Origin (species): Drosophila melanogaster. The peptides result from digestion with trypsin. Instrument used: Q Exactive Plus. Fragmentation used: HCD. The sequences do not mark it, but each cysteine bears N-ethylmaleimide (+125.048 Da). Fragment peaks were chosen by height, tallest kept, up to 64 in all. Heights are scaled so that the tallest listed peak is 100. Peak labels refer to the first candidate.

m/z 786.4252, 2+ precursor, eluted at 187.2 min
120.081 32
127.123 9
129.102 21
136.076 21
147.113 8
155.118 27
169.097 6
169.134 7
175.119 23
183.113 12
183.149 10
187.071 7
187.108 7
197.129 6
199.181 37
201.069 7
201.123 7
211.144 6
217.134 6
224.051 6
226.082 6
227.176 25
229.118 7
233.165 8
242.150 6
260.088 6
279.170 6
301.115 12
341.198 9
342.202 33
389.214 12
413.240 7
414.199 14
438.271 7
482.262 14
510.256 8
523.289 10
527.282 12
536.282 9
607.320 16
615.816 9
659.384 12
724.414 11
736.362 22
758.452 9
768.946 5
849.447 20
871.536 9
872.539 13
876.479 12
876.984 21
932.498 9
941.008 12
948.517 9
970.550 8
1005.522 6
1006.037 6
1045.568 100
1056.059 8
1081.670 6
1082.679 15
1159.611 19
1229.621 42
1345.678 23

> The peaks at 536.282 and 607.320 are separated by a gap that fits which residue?
Peak-to-peak difference 71.038; matches alanine (A), residue mass 71.037.

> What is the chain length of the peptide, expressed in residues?
Number of residues: 15.

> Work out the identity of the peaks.
y1 +K at 147.113 | y4 +GNA at 389.214 | y5 +F at 536.282 | y6 +A at 607.320 | y7 +E at 736.362 | y8 +L at 849.447 | y9 +V at 948.517 | y10 +P at 1045.568 | y10^2 at 523.289 | y11 +N at 1159.611 | y13 +DA at 1345.678 | b2 +IL at 227.176 | b3 +D at 342.202 | b4 +A at 413.240 | b5 +N at 527.282 | y1-H2O at 129.102 | y2-NH3 at 201.123 | b5-NH3 at 510.256 | a2 at 199.181 | int(PV-CO) at 169.134 | int(DA) at 187.071 | int(PV) at 197.129 | int(LD) at 229.118 | int(DAN) at 301.115 | int(LDAN) at 414.199 | immonium F at 120.081

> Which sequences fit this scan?
ILDANPVLEAFGNAK (very strong, 99%)

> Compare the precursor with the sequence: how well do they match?
The theoretical m/z is 786.4250, which gives an error of +0.2 ppm.

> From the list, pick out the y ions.
y1, y4, y5, y6, y7, y8, y9, y10, y11 and y13.